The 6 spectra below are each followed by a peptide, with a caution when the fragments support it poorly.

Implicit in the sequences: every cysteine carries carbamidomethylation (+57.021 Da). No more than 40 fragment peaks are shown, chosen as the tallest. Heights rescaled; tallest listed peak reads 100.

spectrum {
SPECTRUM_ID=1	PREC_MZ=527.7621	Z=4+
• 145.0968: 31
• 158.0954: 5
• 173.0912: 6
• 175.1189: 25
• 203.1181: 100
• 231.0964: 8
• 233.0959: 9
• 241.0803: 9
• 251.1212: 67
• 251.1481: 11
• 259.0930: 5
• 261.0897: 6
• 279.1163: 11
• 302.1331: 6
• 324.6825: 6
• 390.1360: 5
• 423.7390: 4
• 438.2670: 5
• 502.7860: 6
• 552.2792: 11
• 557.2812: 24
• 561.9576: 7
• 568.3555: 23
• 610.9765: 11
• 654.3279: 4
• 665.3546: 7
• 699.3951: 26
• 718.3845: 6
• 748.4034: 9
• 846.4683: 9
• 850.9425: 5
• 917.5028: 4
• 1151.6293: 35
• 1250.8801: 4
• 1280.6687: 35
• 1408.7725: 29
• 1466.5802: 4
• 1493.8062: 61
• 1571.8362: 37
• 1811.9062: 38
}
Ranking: unassigned

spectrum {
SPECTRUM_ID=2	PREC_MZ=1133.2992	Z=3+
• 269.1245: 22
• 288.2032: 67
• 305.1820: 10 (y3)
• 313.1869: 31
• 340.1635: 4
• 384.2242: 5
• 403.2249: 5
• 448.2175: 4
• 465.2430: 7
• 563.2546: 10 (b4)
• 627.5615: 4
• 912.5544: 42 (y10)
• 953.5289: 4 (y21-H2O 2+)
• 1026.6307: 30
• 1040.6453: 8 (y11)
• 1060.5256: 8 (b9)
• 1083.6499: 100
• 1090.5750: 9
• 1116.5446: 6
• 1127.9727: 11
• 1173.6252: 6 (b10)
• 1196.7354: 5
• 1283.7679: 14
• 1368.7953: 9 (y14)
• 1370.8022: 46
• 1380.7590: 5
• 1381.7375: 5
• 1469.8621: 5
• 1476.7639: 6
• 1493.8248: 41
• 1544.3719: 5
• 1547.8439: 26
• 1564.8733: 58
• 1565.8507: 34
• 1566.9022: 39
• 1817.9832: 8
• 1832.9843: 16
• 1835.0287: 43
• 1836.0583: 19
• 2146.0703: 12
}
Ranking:
  NRYEPITSVISTLGTGAGLVDNVKPGGLVAIGTK [low]

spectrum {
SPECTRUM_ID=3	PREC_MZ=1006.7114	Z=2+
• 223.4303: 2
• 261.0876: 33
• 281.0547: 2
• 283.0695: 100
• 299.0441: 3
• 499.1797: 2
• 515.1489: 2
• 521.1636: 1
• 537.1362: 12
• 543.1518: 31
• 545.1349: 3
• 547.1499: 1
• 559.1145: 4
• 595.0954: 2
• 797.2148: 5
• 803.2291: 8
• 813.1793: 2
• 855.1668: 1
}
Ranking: no reliable match

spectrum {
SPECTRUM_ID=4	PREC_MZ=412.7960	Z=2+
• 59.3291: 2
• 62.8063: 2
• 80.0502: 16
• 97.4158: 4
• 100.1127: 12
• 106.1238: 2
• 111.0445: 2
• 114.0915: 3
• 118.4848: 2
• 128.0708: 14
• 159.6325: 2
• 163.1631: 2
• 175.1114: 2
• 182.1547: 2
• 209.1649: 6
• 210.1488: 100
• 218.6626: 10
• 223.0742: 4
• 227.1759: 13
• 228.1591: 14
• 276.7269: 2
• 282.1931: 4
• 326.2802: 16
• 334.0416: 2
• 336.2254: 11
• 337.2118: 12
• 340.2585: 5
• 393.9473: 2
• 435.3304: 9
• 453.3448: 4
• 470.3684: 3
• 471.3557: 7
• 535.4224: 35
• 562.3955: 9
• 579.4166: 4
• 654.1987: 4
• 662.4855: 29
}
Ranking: unassigned

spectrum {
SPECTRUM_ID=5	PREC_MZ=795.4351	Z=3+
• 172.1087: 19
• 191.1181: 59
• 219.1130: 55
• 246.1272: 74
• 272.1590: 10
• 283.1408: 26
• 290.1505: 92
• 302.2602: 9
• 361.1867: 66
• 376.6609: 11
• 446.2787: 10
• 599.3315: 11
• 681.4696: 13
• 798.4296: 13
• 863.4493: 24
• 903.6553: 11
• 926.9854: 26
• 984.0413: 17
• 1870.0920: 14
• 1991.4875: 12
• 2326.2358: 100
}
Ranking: unknown

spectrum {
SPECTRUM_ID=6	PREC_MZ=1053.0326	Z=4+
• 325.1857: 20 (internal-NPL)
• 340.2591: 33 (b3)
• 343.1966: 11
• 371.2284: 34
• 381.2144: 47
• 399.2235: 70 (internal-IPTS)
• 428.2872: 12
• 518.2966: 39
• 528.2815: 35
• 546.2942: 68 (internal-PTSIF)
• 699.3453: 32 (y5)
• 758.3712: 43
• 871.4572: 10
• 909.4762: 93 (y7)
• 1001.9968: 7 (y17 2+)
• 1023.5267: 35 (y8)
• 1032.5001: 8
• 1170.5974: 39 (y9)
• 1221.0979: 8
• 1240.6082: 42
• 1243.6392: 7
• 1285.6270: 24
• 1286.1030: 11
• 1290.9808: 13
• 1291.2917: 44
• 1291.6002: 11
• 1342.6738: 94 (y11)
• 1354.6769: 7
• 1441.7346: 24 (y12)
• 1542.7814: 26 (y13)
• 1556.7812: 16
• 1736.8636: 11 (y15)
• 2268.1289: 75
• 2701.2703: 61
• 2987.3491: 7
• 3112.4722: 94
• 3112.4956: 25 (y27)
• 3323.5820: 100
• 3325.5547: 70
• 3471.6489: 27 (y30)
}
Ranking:
  LIIPTSIFPDPNGHDLFVTEHEGHTVTAFNPLFETFR [high]
PTMs: none; Calculated monoisotopic mass: 4208.1007 Da; Protein match: Copper resistance protein CopC/CopD (NVIE_014310, A0A060HR63); Position in protein: 802-838; Order taken from the database: P4-I7, F8-D10, P11-E20, H21-E22, G23-H24, T27-A28, P31-L32, F33-R37

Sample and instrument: The sample was sourced from Nitrososphaera viennensis EN76. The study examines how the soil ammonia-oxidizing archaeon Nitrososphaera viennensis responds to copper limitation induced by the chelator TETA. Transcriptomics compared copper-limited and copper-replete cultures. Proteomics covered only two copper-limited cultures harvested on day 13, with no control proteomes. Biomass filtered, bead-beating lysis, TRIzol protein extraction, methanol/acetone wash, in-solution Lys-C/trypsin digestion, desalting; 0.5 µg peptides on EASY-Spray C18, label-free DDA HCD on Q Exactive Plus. enzyme=trypsin. Mass spectrometer: Q Exactive Plus. Fragments with a clear isotope pattern were recalculated as singly charged ions.